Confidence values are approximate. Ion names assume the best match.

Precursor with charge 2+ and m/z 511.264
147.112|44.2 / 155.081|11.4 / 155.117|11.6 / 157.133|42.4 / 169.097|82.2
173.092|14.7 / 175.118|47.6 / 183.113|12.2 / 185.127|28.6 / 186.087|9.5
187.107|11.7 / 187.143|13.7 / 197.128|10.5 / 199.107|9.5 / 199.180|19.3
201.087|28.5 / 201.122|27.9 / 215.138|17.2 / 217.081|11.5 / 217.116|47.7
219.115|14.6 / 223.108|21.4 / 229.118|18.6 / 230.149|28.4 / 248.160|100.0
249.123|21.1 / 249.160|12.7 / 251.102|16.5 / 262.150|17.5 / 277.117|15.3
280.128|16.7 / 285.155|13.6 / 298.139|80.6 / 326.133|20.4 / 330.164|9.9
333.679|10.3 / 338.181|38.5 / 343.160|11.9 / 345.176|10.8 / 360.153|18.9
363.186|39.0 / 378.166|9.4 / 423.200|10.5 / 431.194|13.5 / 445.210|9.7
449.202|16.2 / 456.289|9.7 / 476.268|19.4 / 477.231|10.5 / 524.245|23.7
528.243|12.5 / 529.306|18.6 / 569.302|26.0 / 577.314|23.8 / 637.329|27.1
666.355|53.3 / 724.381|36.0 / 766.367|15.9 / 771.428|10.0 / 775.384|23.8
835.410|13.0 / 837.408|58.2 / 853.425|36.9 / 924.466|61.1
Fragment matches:
147.112,y1
169.097,b2
230.149,y2-H2O
248.160,y2
280.128,b3-H2O
298.139,b3
330.164,int(TID)
345.176,y3-H2O
360.153,int(EFT-H2O)
363.186,y3
378.166,int(EFT)
445.210,b4
449.202,int(AEFT)
476.268,y4
477.231,int(FTID)
528.243,b5-H2O
577.314,y5
724.381,y6
835.410,y7-H2O
853.425,y7
924.466,y8
Plausible peptides: {"PAEFTIDTK": 0.99}
Mods: none | Formula: C46H72N10O16 | Monoisotopic mass: 1020.5128 Da | Intensity explained: 43% | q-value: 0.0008 | Protein: Filamin-B (FLNB, O75369) | Protein positions: 1058-1066 | Protein's organism: Homo sapiens | Order not fixed by the main ion series: none

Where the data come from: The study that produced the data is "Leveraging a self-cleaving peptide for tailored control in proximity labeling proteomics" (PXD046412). Species sampled: Homo sapiens. Experimental condition: material: cells; extract: streptavidin pull-down of biotinylated proteins. Proteins were subjected to digestion with trypsin. Measurements were performed with Q Exactive HF as the instrument. Fragment peaks have been charge-reduced to 1+ wherever their charge could be determined.